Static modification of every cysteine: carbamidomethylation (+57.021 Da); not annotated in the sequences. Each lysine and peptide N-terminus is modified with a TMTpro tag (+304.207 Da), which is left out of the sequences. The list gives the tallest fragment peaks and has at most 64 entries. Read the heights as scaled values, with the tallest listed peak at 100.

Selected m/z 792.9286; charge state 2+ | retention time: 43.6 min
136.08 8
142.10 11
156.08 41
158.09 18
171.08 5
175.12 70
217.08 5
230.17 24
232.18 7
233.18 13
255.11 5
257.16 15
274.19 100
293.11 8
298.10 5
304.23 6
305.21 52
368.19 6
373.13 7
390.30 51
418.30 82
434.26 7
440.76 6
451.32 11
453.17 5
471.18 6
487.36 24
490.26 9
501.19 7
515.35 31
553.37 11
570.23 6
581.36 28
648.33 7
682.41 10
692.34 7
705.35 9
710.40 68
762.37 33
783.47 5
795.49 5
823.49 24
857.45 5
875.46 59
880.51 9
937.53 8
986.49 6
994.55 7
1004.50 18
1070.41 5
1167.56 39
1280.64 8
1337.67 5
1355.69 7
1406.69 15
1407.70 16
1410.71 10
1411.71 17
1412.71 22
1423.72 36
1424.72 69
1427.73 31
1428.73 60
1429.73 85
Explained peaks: [(274.19, "y(2)"), (418.30, "b(1)"), (175.12, "y(1)"), (710.40, "b(3)"), (875.46, "y(9)"), (305.21, "intact tag"), (390.30, "a(1)"), (1167.56, "y(11)"), (762.37, "y(8)"), (581.36, "b(2)"), (823.49, "b(4)"), (1004.50, "y(10)"), (158.09, "y(1)-17"), (257.16, "y(2)-17"), (553.37, "a(2)"), (682.41, "a(3)"), (880.51, "b(5)"), (490.26, "y(4)"), (705.35, "y(7)"), (937.53, "b(6)"), (293.11, "YE internal"), (136.08, "imm(Y)"), (994.55, "b(7)"), (648.33, "y(6)"), (986.49, "y(10)-18"), (857.45, "y(9)-18"), (217.08, "SE internal"), (795.49, "a(4)")]
Assignment: LYEIGGGTSEVR
P(correct): 99%
Modifications: only the fixed ones
Molecular formula: C63[13C]7H114N16[15N]2O23
Precursor mass error: -3.4 ppm
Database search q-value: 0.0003
Residues the ladder does not order: S9-E10

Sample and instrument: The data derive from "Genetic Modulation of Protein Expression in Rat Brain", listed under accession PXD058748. This one is from Rattus norvegicus. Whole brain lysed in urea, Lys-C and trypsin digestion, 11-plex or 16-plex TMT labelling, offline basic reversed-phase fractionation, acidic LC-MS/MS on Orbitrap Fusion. The sample: material: whole brain. Proteolysis was carried out with trypsin. Spectra were recorded on Orbitrap Fusion using HCD fragmentation.